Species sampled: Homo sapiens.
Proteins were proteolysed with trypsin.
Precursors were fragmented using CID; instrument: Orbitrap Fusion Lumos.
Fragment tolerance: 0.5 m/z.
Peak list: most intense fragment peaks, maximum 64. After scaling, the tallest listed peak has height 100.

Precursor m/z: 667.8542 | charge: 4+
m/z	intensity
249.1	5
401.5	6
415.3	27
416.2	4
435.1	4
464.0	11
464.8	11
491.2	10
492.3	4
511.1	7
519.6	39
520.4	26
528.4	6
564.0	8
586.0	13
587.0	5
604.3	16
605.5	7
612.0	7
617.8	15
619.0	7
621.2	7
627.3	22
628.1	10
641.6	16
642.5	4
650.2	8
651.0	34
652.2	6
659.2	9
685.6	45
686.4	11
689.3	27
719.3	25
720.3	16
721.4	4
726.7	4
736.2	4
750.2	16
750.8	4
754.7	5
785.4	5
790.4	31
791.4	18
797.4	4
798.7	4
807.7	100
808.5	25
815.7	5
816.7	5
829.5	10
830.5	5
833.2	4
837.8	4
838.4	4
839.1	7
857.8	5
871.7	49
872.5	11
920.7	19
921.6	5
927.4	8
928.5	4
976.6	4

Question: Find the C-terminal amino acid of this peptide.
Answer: Arginine [R].

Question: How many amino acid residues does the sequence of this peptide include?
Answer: It contains 19 residues.

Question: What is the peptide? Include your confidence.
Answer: (tmt)-K(tmt)LEPLSQDEDQHADLTQSR
Match confidence: 99%

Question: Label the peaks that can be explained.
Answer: 415.3 [b3^2]; 491.2 [y4]; 492.3 [y4 13C]; 528.4 [y9^2]; 586.0 [y10^2]; 604.3 [y5]; 605.5 [y5 13C]; 627.3 [b12^3]; 650.2 [y11^2]; 685.6 [b8^2]; 719.3 [y6]; 750.2 [b9^2]; 790.4 [y7]; 791.4 [y7 13C]; 807.7 [b10^2]; 829.5 [b3]; 830.5 [b3 13C]; 871.7 [b11^2 or y15^2]; 920.7 [y16^2]; 927.4 [y8]; 928.5 [y8 13C]

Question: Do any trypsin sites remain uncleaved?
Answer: The sequence shows 1: after K1.

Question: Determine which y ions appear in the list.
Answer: y4, y5, y6, y7, y8, y9, y10, y11 and y16.